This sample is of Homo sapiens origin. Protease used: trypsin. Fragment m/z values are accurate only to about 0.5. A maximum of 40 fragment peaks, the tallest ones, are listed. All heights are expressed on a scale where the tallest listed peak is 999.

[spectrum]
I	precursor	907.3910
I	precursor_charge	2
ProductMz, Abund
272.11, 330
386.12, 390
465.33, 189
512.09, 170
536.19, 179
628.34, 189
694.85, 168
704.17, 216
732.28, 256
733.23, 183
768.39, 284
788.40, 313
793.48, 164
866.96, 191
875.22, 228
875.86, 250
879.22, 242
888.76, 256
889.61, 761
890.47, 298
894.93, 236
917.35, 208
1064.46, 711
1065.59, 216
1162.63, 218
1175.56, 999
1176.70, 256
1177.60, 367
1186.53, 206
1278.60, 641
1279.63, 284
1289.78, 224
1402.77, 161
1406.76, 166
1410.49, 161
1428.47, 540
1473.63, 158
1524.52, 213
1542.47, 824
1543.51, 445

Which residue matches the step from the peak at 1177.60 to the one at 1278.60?
They sit 101.00 apart, and that matches threonine (T) (residue mass 101.05).

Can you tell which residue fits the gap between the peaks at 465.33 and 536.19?
The interval measures 70.86 and matches alanine (A), residue mass 71.04.

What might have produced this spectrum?
DYEGATLM[Oxidation]EC[Carbamidomethyl]ELNPR
Confidence in the match: 99%

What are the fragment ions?
272.11 is y2 +PR; 386.12 is y3 +N; 628.34 is y5 +EL; 788.40 is y6 +C[Carbamidomethyl]; 917.35 is y7 +E; 1064.46 is y8 +M[Oxidation]; 1177.60 is y9 +L; 1278.60 is y10 +T; 1406.76 is y12 +GA; 704.17 is y12++; 768.39 is y13++ +E; 465.33 is b4; 536.19 is b5 +A; 1186.53 is b10; 1428.47 is b12 +EL; 1542.47 is b13 +N; 694.85 is y12-H2O++; 732.28 is b7-H2O; 879.22 is b8-H2O; 1410.49 is b12-H2O; 1524.52 is b13-H2O; 1065.59 is y8 13C; 1279.63 is y10 13C; 1543.51 is b13 13C

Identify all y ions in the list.
y2, y3, y5, y6, y7, y8, y9, y10, y12 and y13.

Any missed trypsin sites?
No missed cleavages.

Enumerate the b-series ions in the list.
b4, b5, b10, b12 and b13.

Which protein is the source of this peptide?
Histone acetyltransferase KAT2A (KAT2A, Q92830), residues 644 to 658.